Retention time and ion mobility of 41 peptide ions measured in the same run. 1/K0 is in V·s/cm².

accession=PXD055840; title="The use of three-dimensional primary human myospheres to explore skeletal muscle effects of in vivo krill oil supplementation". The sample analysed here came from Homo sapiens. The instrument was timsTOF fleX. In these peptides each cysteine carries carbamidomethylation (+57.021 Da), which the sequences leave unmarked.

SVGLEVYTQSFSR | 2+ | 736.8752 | 30.1 min | 0.978
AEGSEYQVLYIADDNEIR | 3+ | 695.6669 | 32.5 min | 0.943
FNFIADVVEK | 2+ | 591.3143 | 34.3 min | 0.872
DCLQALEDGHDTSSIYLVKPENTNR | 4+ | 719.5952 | 28.6 min | 0.894
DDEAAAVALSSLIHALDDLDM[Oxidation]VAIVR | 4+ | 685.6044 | 42.2 min | 0.951
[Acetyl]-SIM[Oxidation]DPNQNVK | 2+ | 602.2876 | 15.2 min | 0.872
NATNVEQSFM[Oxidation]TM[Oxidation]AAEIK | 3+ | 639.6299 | 26.3 min | 0.857
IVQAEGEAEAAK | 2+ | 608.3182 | 9.1 min | 0.900
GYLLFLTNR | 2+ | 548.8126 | 34.1 min | 0.900
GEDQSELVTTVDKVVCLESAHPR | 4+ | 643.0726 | 34.2 min | 0.871
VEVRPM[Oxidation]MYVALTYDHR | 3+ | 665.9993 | 25.6 min | 0.905
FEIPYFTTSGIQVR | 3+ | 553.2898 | 38.5 min | 0.860
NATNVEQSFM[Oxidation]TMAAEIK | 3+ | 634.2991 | 34.7 min | 0.855
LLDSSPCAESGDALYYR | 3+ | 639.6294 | 26.3 min | 0.861
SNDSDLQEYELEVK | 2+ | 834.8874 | 25.9 min | 1.011
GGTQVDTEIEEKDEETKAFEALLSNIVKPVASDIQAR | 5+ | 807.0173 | 41.9 min | 0.981
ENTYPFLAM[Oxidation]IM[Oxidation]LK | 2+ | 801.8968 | 37.1 min | 1.019
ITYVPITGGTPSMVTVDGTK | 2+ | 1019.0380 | 31.6 min | 1.157
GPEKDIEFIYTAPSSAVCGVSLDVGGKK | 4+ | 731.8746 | 32.6 min | 0.949
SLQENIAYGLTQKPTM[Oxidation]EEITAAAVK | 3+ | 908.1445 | 30.4 min | 0.993
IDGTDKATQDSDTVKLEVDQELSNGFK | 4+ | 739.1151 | 30.5 min | 0.949
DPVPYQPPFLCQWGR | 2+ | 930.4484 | 38.5 min | 1.097
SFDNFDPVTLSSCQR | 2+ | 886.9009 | 31.3 min | 1.053
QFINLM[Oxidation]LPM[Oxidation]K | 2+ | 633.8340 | 31.8 min | 0.909
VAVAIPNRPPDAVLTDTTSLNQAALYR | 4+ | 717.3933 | 33.0 min | 0.869
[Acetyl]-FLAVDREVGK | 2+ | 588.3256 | 21.8 min | 0.869
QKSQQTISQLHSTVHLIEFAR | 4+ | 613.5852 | 25.5 min | 0.875
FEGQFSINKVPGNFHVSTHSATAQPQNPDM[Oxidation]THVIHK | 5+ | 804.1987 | 22.4 min | 1.025
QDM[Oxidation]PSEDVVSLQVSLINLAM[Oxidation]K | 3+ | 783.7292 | 41.3 min | 1.004
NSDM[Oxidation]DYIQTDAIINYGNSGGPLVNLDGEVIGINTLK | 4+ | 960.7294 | 41.8 min | 1.125
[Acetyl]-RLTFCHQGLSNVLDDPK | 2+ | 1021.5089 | 31.3 min | 1.153
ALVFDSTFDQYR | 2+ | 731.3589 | 32.3 min | 0.982
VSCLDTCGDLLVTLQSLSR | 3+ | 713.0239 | 41.7 min | 0.949
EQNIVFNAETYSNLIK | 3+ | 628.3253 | 35.1 min | 0.884
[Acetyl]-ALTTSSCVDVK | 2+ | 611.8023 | 21.6 min | 0.871
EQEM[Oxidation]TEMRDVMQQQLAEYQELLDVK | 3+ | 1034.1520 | 39.9 min | 1.041
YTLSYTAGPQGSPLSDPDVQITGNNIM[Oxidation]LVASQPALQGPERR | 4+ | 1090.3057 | 35.0 min | 1.160
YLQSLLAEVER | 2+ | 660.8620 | 34.3 min | 0.943
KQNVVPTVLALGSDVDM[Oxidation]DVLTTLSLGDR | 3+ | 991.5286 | 42.0 min | 1.026
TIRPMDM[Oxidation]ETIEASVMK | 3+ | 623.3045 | 29.5 min | 0.868
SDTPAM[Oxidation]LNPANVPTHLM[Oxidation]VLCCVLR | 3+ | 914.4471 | 35.5 min | 0.978